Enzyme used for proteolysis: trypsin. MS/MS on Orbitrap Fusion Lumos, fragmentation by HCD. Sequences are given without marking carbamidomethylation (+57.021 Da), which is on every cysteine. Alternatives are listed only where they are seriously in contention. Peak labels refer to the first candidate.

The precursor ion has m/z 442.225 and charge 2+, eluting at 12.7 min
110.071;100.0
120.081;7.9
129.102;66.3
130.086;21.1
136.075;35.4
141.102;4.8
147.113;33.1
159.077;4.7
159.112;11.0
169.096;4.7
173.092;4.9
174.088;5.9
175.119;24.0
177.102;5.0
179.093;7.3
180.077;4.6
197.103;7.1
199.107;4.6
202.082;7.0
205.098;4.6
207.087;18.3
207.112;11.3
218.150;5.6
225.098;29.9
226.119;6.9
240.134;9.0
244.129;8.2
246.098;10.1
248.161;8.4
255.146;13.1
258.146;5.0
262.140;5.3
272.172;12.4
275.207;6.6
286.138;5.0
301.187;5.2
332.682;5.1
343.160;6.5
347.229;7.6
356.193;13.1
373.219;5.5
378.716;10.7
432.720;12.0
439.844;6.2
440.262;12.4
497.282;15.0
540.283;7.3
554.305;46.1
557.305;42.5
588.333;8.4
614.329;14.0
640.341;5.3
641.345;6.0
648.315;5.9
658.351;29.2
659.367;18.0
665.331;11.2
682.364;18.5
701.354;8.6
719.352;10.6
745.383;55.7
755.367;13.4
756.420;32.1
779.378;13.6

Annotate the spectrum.
554.305 is y6; 175.119 is y1; 682.364 is y7; 497.282 is y5; 255.146 is y2-NH3; 440.262 is y4; 272.172 is y2; 665.331 is y7-NH3; 202.082 is b2; 174.088 is a2

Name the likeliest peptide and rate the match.
NSQGGPAPR
Confidence in the match: very high

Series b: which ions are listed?
b2.